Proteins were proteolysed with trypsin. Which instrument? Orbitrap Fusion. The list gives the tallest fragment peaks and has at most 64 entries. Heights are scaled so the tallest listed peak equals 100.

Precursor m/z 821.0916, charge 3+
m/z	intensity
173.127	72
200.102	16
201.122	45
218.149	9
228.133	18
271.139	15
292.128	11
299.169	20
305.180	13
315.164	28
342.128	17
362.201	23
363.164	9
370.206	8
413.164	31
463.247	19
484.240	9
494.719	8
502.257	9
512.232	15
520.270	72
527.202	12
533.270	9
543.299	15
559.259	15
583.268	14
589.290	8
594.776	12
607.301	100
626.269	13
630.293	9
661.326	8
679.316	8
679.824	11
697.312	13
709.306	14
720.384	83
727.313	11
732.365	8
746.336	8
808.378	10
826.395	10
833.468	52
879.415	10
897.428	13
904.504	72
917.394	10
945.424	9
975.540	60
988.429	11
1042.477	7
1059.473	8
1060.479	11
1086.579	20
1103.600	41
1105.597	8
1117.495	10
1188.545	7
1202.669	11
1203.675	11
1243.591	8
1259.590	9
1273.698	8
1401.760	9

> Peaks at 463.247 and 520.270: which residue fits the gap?
The two peaks differ by 57.023; this matches glycine (G), residue mass 57.021.

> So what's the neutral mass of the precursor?
By the relation M = (m/z − 1.00728) × 3, M is 2460.253 Da.

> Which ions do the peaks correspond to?
y2 +AK: 218.149
y3 +S: 305.180
y4 +G: 362.201
y5 +T: 463.247
y6 +G: 520.270
y7 +S: 607.301
y8 +L: 720.384
y9 +I: 833.468
y10 +A: 904.504
y11 +A: 975.540
y12 +Q: 1103.600
y13 +V: 1202.669
y14 +A: 1273.698
y16 +GA: 1401.760
b2 +SI: 201.122
b3 +N: 315.164
b7: 727.313
b8 +V: 826.395
b9 +A: 897.428
b10 +Y: 1060.479
b12 +GA: 1188.545
b13 +A: 1259.590
y6-H2O: 502.257
y7-H2O: 589.290
y12-NH3: 1086.579
y12-H2O(2+): 543.299
b7-H2O: 709.306
b8-H2O: 808.378
b9-H2O: 879.415
b10-H2O: 1042.477
a2: 173.127
internal-QA: 200.102
internal-IN: 228.133
internal-QAA: 271.139
internal-AYG: 292.128
internal-AVQ: 299.169
internal-PDE: 342.128
internal-AYGA: 363.164
internal-AAVQ: 370.206
internal-PDEA: 413.164
internal-PDEAV: 512.232
internal-PDEAVA: 583.268
y13 iso1: 1203.675

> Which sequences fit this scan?
SINPDEAVAYGAAVQAAILSGTGSAK (0.99)

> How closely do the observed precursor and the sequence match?
A theoretical m/z of 821.0905 puts the error at +1.4 ppm.